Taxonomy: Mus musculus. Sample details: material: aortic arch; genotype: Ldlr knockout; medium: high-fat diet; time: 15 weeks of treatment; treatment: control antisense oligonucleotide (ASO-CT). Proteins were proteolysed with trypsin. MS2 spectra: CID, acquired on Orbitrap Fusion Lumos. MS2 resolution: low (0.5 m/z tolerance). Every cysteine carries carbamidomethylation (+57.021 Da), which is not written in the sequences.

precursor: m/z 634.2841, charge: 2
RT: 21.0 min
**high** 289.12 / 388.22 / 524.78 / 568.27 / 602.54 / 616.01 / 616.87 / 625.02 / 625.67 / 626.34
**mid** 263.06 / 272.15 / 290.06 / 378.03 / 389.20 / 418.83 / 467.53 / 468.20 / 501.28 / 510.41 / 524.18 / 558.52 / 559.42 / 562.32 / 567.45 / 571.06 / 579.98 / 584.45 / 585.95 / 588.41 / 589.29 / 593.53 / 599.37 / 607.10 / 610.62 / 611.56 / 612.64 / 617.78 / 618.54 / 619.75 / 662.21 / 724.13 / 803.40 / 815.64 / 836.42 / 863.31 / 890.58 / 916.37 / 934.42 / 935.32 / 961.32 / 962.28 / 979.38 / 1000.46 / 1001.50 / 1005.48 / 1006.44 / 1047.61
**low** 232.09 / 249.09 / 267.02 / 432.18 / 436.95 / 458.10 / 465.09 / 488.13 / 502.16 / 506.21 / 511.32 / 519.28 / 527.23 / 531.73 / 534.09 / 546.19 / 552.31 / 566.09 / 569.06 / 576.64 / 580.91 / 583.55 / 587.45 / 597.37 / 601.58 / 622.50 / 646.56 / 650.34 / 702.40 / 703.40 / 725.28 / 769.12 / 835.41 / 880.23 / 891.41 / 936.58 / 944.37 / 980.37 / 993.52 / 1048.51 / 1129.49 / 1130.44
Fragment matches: 232.09 = y2 +GR; 289.12 = y3 +G; 388.22 = y4 +V; 501.28 = y5 +L; 588.41 = y6 +S; 702.40 = y7 +N; 803.40 = y8 +T; 890.58 = y9 +S; 1005.48 = y10 +D; 263.06 = b2 +M(ox)D; 378.03 = b3 +D; 465.09 = b4 +S; 566.09 = b5 +T; 880.23 = b8 +NSL; 979.38 = b9 +V; 272.15 = y3-NH3; 662.21 = b6-H2O; 863.31 = b8-NH3; 961.32 = b9-H2O; 962.28 = b9-NH3; 625.02 = prec-H2O(2+); 389.20 = y4 iso1; 980.37 = b9 iso1
Sequence: M(ox)DDSTNSLVGGR
Chance of being right: 99%
Also possible: none
PTMs: oxidation on M1
Precursor mass error: +2.1 ppm
Explained intensity: 30%
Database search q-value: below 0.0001
Protein: Starch-binding domain-containing protein 1 (Stbd1, Q8C7E7)
Residues: 217-228
Protein's organism: Mus musculus